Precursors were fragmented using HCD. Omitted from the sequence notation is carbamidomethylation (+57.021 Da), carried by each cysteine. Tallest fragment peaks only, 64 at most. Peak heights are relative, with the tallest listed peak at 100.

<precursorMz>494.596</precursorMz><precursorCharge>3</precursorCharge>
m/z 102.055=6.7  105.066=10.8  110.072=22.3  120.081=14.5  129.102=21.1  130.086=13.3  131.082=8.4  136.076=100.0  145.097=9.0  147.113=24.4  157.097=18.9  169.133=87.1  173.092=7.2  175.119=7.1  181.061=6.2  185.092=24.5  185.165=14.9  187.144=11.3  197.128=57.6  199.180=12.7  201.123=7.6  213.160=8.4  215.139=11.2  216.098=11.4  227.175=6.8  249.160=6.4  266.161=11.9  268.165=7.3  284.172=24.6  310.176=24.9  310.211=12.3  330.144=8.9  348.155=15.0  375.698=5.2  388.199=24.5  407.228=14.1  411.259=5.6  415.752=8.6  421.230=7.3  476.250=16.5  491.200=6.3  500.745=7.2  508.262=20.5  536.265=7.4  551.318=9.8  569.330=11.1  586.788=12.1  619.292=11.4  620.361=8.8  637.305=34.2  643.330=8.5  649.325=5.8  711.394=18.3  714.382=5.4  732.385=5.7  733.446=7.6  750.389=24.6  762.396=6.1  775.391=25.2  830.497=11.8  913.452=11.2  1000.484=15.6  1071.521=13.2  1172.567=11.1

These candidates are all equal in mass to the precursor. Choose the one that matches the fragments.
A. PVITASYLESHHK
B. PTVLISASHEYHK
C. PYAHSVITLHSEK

The answer is A.

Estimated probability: 0.99
Peaks accounted for: [(102.06, "imm. E"), (110.07, "imm. H"), (129.10, "y1-H2O"), (130.09, "y1-NH3"), (136.08, "imm. Y"), (145.10, "internal-TA-CO"), (147.11, "y1"), (169.13, "a2"), (173.09, "internal-TA"), (185.17, "internal-VI-CO"), (187.14, "internal-IT-CO"), (197.13, "b2"), (213.16, "internal-VI"), (215.14, "internal-IT"), (266.16, "y2-H2O"), (284.17, "y2"), (310.21, "b3"), (375.70, "y6++"), (411.26, "b4"), (421.23, "y3"), (491.20, "internal-ESHH"), (500.75, "y8++"), (508.26, "y4"), (536.27, "y9++"), (551.32, "b6-H2O"), (569.33, "b6"), (586.79, "y10++"), (619.29, "y5-H2O"), (637.31, "y5"), (643.33, "y11++"), (714.38, "b7-H2O"), (732.39, "b7"), (750.39, "y6"), (913.45, "y7"), (1000.48, "y8"), (1071.52, "y9"), (1172.57, "y10")]